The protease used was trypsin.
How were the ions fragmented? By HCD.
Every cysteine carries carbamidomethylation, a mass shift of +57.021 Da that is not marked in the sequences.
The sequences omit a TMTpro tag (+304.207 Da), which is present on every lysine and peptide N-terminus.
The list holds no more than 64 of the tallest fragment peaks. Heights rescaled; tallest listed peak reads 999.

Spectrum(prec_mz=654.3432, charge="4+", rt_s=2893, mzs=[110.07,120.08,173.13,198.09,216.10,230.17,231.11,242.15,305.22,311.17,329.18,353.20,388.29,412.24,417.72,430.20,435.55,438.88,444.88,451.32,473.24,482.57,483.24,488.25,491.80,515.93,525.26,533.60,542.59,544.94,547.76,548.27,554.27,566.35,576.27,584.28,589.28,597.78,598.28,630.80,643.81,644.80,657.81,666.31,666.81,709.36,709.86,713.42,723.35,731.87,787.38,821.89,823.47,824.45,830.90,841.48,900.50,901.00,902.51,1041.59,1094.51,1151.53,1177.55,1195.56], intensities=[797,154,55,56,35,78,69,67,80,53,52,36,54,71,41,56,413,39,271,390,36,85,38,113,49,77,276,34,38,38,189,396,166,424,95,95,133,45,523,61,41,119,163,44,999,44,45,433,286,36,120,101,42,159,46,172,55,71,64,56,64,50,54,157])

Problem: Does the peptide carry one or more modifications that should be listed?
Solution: No.

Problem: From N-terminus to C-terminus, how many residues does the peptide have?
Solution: 16 residues in total.

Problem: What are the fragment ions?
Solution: y1 at 451.32, y2 at 566.35, y3 at 713.42, y4 at 841.48, y6 at 1041.59, b3^2+ at 353.20, b4^2+ at 417.72, b5^2+ at 483.24, b6 at 1094.51, b6^2+ at 547.76, b7 at 1195.56, b7^2+ at 598.28, b8^2+ at 666.81, b8^3+ at 444.88, b9^2+ at 723.35, b9^3+ at 482.57, b10^2+ at 787.38, b10^3+ at 525.26, b11^2+ at 830.90, b11^3+ at 554.27, y4-18 at 823.47, y4-17 at 824.45, y4-18^2+ at 412.24, b7-18 at 1177.55, b7-18^2+ at 589.28, b8-18^2+ at 657.81, b11-18^2+ at 821.89, int QS-18 at 198.09, int QS at 216.10, int LQ at 242.15, int LQS-18 at 311.17, int LQS at 329.18, immonium H at 110.07, immonium F at 120.08, intact tag at 305.22

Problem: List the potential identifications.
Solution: ERDEMETHLQSLQFDK
Confidence in the match: 0.99
Other contenders: nothing close